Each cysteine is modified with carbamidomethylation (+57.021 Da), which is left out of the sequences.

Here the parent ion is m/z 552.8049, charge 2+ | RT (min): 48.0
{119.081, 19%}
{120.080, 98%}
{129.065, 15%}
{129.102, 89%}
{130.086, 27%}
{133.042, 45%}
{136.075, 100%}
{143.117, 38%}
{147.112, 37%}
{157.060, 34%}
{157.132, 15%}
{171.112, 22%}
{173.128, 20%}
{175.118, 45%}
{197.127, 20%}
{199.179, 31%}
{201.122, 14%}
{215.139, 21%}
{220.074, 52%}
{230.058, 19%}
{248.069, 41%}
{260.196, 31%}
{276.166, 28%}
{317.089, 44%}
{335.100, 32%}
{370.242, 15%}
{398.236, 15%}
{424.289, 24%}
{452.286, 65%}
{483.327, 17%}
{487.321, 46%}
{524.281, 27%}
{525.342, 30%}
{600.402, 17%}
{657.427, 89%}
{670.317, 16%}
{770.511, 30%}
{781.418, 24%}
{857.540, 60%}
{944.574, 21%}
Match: CSSLGIGGILK
Chance of being right: 0.90
PTMs: only the fixed ones
Theoretical neutral mass: 1103.6009 Da
Cleavages seen: 8 of 10
From protein: Right handed beta helix domain-containing protein (PHATRDRAFT_45402, B7FXK4)
Species: Phaeodactylum tricornutum
Measured neutral mass: 1103.595 Da
Order not fixed by the main ion series: G7-I9
Annotation: 129.102 = y1-H2O | 130.086 = y1-NH3 | 133.042 = a1 | 143.117 = internal LG-CO | 147.112 = y1 | 171.112 = internal LG | 173.128 = internal SL-CO | 201.122 = internal SL | 220.074 = a2 | 230.058 = b2-H2O | 248.069 = b2 | 260.196 = y2 | 317.089 = b3-H2O | 335.100 = b3 | 487.321 = y5 | 600.402 = y6 | 657.427 = y7 | 770.511 = y8 | 857.540 = y9 | 944.574 = y10

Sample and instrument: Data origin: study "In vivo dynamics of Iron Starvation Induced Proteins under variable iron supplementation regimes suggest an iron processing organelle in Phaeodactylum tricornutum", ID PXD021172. The sample analysed here came from Phaeodactylum tricornutum. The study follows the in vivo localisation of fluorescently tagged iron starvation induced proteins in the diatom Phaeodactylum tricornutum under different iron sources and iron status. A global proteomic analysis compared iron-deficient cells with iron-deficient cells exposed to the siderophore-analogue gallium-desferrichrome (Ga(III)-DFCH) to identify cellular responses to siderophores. The sample: material: cells. Digested with trypsin. The instrument was Q Exactive Plus.